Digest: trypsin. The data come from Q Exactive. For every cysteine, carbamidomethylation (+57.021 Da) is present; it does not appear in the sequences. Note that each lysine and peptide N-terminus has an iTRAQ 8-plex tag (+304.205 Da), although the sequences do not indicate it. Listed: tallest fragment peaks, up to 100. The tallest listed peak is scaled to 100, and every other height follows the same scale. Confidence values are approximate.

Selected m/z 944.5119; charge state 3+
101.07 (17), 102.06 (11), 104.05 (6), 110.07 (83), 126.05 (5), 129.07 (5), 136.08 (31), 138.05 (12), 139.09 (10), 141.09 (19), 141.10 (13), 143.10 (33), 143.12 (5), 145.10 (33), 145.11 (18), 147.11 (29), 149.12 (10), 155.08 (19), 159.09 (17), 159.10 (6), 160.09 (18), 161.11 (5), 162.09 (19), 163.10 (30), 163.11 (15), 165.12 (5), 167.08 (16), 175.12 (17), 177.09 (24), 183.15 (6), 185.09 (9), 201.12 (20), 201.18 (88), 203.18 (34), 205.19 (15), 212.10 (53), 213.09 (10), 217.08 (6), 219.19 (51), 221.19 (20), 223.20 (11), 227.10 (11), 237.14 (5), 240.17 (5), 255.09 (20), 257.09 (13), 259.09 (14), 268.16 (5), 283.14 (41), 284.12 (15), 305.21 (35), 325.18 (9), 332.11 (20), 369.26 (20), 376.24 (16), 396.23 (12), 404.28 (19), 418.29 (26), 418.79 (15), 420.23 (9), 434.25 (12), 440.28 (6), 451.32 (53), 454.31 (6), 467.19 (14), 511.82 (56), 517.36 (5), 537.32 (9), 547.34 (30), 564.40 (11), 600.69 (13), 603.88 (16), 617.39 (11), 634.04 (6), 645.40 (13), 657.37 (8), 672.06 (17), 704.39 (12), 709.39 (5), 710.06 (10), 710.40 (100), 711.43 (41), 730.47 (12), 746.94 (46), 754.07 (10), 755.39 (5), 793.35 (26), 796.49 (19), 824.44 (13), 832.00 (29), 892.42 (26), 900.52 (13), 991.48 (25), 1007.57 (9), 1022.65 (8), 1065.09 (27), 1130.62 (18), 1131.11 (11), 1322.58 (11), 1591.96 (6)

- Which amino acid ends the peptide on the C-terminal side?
  It is alanine (A).

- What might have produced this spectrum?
  KVADALTNAVAHVDDMPNALSA
Assignment confidence: near certain, 99%

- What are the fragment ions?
  104.05 [immonium M] | 110.07 [immonium H] | 177.09 [y2] | 283.14 [int PNA] | 305.21 [cleaved tag] | 369.26 [b1^2] | 418.79 [b2^2] | 454.31 [b3^2] | 467.19 [int HVDD] | 511.82 [b4^2] | 547.34 [b5^2] | 603.88 [b6^2] | 645.40 [b7-18^2] | 711.43 [b8^2] | 746.94 [b9^2] | 796.49 [b10^2] | 832.00 [b11^2] | 900.52 [b12^2] | 1007.57 [b14^2] | 1022.65 [b4] | 1065.09 [b15^2] | 1130.62 [b16^2] | 1322.58 [y13-17] | 1591.96 [b10]

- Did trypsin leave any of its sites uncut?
  Missed sites: 1, after K1.